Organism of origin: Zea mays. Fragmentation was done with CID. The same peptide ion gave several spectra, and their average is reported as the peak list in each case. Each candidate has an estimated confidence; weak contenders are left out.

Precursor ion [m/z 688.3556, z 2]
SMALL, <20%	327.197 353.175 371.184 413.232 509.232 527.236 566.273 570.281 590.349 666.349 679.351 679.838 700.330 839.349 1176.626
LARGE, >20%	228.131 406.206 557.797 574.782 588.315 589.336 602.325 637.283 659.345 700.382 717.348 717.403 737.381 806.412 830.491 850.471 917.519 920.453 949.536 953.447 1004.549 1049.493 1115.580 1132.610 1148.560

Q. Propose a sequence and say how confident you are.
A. LNVENFGPVMQK (near certain)

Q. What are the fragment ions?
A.
920.453	y8
659.345	y6
1049.493	y9
806.412	y7
574.782	y10^2+
602.325	y5
1148.560	y10
228.131	b2
406.206	y3
717.348	b6
327.197	b3
570.281	b5
679.838	p-NH3^2+
566.273	y10-NH3^2+